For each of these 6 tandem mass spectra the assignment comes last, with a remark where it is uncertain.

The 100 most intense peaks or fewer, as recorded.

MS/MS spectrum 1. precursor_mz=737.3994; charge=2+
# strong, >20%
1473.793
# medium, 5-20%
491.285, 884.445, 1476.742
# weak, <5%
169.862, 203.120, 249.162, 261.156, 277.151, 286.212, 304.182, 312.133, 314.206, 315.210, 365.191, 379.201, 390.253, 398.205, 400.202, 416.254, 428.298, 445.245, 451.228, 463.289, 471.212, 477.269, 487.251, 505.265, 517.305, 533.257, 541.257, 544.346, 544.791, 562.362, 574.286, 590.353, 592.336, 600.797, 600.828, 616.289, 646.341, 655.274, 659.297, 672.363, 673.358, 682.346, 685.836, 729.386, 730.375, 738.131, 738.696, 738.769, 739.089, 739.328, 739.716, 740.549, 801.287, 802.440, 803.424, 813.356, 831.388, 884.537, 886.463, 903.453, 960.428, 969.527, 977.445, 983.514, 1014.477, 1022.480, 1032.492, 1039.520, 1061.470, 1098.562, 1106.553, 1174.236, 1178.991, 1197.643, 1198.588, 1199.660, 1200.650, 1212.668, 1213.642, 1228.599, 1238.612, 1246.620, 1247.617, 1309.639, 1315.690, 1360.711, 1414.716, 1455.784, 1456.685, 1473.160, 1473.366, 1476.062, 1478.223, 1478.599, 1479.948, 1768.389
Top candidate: LYK(+86.04)VPDGKPENK
Match confidence: 40%
Explained peaks: 249.162 a2, 261.156 y2, 277.151 b2, 398.205 internal PDGK, 463.289 a3, 477.269 internal YK(+86.04)V, 487.251 y4, 491.285 b3, 562.362 a4, 590.353 b4, 672.363 y6, 884.445 y8, 983.514 y9, 1197.643 y10, 1213.642 b10, 1360.711 y11, 1473.793 precursor

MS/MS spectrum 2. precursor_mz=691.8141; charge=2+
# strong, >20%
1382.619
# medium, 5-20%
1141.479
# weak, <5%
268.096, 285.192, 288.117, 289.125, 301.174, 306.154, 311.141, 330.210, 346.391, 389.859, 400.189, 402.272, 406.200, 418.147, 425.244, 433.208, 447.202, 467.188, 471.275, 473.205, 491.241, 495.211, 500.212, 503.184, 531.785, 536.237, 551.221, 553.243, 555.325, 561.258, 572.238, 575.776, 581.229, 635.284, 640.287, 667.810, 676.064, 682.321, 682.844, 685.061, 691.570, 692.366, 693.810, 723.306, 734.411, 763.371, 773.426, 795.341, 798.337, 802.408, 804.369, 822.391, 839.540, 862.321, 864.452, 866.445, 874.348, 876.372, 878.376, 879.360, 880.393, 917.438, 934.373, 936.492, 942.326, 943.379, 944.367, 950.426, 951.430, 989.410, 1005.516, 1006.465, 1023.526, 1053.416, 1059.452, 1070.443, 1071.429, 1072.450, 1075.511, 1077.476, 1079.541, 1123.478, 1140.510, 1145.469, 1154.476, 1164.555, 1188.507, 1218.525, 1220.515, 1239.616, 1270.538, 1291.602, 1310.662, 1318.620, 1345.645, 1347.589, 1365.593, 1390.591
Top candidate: LQAQM(+15.99)K(+86.04)DC(+57.02)MR
Match confidence: 35%
Explained peaks: 285.192 a3, 306.154 y2, 635.284 y9++, 795.341 y5, 802.408 b6, 917.438 b7, 1053.416 y7-NH3, 1059.452 b8-H2O, 1070.443 y7, 1077.476 b8, 1123.478 y8-H2O, 1141.479 y8, 1382.619 precursor

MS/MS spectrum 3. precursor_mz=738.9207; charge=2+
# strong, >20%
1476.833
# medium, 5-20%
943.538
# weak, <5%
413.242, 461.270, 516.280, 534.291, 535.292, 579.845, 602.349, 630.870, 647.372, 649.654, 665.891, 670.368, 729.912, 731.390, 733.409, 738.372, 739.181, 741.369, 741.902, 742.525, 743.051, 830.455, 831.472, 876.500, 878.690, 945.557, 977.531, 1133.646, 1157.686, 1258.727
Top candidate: FATK(+86.04)LVEEKPTK
Match confidence: 40%
Explained peaks: 516.280 b4-H2O, 534.291 b4, 602.349 y5, 647.372 b5, 729.912 precursor-H2O++, 731.390 y6, 830.455 y7, 943.538 y8, 1157.686 y9, 1258.727 y10, 1476.833 precursor

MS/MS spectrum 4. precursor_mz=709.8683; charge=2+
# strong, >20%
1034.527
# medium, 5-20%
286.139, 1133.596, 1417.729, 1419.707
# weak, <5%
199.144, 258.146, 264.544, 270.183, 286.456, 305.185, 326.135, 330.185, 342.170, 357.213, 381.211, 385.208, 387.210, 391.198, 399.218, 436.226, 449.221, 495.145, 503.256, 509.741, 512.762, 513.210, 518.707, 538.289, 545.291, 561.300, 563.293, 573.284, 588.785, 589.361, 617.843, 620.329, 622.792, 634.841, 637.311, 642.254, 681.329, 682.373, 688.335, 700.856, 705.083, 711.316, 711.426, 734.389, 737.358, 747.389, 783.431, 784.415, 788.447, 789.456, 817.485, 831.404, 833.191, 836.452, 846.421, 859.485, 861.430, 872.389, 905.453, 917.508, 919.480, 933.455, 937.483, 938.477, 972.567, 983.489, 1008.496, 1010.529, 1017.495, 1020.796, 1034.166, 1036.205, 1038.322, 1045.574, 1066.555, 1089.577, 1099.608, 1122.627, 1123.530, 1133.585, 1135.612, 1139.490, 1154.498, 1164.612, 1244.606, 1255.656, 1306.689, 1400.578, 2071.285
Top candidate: ADVVPK(+72.02)TAENFR
Match confidence: 40%
Explained peaks: 199.144 internal VV, 258.146 a3, 286.139 b3, 357.213 a4, 385.208 b4, 436.226 y3, 682.373 b6, 700.856 precursor-H2O++, 737.358 y6, 783.431 b7, 836.452 b8-H2O, 1017.495 y8-NH3, 1034.527 y8, 1133.596 y9, 1244.606 b11

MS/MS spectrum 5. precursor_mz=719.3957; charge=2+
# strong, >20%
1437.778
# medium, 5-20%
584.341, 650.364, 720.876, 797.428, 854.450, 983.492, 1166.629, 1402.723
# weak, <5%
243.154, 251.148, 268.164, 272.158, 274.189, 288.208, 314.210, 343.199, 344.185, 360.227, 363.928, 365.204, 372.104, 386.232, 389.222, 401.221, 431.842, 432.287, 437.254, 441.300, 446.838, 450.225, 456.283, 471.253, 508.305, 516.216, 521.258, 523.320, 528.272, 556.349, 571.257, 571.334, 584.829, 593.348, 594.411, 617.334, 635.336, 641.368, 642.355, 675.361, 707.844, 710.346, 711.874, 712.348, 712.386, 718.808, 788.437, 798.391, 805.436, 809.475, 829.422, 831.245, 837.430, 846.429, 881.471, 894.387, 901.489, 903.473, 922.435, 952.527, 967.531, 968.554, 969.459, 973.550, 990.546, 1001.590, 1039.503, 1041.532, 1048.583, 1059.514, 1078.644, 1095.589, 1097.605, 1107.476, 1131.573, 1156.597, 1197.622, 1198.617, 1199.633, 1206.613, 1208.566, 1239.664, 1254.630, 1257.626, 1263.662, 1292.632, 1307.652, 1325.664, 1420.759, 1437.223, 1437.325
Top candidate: K(+72.02)AAQLGFGGVYVR
Match confidence: 90%
Calculated monoisotopic mass: 1436.7776 Da | Mass error: -0.5 ppm | Explained intensity: 63% | Backbone bonds with an ion: 10 of 12 | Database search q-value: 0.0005 | Order not fixed by the main ion series: K1-A2, G9-V10
Explained peaks: 272.158 b2, 274.189 y2, 343.199 b3, 437.254 y3, 471.253 b4, 584.341 b5, 593.348 y5, 641.368 b6, 650.364 y6, 788.437 b7, 797.428 y7, 837.430 y8-NH3, 854.450 y8, 967.531 y9, 1095.589 y10, 1166.629 y11, 1263.662 b12, 1437.778 precursor

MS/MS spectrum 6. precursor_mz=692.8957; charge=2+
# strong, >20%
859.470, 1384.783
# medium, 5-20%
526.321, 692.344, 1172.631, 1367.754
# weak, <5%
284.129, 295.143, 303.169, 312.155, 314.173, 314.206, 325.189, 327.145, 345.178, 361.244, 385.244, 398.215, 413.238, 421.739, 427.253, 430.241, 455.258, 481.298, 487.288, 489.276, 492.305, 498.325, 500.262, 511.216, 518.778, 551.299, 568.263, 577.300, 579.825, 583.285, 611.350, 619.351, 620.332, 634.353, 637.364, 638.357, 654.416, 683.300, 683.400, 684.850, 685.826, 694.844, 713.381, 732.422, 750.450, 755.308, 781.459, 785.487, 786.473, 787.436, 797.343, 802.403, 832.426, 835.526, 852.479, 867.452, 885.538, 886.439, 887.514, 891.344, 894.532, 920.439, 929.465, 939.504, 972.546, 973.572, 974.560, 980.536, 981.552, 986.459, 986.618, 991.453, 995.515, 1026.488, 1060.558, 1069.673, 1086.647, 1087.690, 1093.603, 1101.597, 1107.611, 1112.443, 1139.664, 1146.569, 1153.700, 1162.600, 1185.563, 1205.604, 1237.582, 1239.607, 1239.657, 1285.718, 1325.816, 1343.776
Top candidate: VLAELPQC(+57.02)LK(+86.04)K
Match confidence: 75%
Other possibilities: VLAELPQC(+57.02)LKK(+86.04) [15%]
The doubt is over which residue is modified.
Explained peaks under the best match: 361.244 y2, 385.244 a4, 413.238 b4, 427.253 internal LAEL, 430.241 y6++, 498.325 a5, 526.321 b5, 551.299 y8++, 634.353 y4, 859.470 y6, 972.546 y7, 1101.597 y8, 1172.631 y9, 1285.718 y10, 1384.783 precursor

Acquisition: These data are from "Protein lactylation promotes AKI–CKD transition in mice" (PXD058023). Organism(s): Mus musculus. The study asks whether protein lactylation drives the transition from acute kidney injury to chronic kidney disease in mice. Severe and moderate ischemic AKI models (35 or 25 min bilateral renal ischemia) were compared, and the lactylome of kidney tissue was profiled over time after injury. Proteins were cut into peptides with trypsin. Mass spectrometer: timsTOF Pro. Processing: isotope clusters collapsed and converted to charge 1; other peaks left as measured.